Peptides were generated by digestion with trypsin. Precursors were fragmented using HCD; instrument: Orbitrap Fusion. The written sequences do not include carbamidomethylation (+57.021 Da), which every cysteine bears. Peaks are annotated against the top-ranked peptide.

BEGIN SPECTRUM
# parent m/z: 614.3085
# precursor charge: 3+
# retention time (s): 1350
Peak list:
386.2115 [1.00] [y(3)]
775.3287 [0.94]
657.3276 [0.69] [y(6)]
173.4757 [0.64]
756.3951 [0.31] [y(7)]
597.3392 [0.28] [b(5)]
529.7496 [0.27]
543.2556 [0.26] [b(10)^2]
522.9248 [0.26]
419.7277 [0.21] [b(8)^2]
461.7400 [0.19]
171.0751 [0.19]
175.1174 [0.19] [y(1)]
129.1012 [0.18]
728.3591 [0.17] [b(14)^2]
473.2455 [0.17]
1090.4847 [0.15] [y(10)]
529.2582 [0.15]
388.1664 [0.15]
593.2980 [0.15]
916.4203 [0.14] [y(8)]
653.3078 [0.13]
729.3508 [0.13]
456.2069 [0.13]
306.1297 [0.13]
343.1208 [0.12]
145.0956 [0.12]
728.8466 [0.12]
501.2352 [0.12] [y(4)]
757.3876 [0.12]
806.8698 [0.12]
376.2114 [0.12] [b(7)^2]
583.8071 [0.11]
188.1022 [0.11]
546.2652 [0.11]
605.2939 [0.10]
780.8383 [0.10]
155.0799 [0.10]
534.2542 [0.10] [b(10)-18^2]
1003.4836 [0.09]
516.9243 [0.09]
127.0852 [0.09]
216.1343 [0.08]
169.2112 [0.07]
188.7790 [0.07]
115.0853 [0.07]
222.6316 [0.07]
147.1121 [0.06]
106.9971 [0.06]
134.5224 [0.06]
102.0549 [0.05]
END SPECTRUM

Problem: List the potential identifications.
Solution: TRKPNPGSSCVGVDPNR
Conf.: 0.99

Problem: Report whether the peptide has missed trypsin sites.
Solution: 1, located after R2.

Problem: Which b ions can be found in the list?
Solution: b5, b7, b8, b10 and b14.